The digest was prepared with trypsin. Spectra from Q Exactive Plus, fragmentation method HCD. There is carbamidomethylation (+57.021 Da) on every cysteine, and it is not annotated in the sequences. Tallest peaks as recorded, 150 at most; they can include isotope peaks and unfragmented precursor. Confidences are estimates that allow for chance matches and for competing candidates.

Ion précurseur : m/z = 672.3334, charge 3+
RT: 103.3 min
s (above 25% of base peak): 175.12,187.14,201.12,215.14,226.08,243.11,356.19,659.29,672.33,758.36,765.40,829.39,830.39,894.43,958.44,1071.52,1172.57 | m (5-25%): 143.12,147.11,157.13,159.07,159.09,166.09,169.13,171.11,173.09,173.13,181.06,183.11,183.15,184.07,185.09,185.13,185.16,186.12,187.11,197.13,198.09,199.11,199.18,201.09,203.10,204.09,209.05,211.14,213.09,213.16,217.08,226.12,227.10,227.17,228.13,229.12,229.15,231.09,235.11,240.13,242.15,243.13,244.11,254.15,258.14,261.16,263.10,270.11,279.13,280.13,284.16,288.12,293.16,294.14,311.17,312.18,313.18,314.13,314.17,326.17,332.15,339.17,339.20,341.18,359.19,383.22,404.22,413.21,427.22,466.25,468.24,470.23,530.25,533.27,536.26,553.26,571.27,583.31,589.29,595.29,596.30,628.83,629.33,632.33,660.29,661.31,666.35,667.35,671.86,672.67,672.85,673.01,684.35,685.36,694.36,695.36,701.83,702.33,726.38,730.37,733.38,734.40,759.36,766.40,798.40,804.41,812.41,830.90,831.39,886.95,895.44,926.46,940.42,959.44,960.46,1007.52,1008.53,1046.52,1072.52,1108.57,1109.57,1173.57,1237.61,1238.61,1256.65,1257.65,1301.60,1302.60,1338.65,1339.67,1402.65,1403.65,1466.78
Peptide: NQIGSLTETLEAVEM[Oxidation]AHR 99%
Modified residues: oxidation on M15; Calculated monoisotopic mass: 2013.9790 Da; Matched intensity: 52%; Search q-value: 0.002; Peptide ends: one end was not made by the enzyme
Labelled peaks:
175.12: y_1
383.22: y_3
530.25: y_4
659.29: y_5
758.36: y_6
829.39: y_7
958.44: y_8
1071.52: y_9
536.26: y_9++
1172.57: y_10
1301.60: y_11
1402.65: y_12
701.83: y_12++
886.95: y_16++
243.11: b_2
356.19: b_3
466.25: y_4-CH4SO
595.29: y_5-CH4SO
694.36: y_6-CH4SO
765.40: y_7-CH4SO
894.43: y_8-CH4SO
940.42: y_8-H2O
1007.52: y_9-CH4SO
1108.57: y_10-CH4SO
1237.61: y_11-CH4SO
1338.65: y_12-CH4SO
226.08: b_2-NH3
339.17: b_3-NH3
672.33: p+++
240.13: internal IGS-H2O
258.14: internal IGS
314.13: internal TET-H2O
314.17: internal LEA
332.15: internal TET
244.11: b_2 isotope
596.30: y_5-CH4SO isotope
660.29: y_5 isotope
672.67: p+++ isotope
673.01: p+++ 2nd isotope
695.36: y_6-CH4SO isotope
702.33: y_12++ isotope
759.36: y_6 isotope
766.40: y_7-CH4SO isotope
830.39: y_7 isotope
895.44: y_8-CH4SO isotope
959.44: y_8 isotope
1008.53: y_9-CH4SO isotope
1072.52: y_9 isotope
1109.57: y_10-CH4SO isotope
1173.57: y_10 isotope
1238.61: y_11-CH4SO isotope
1302.60: y_11 isotope
1339.67: y_12-CH4SO isotope
1403.65: y_12 isotope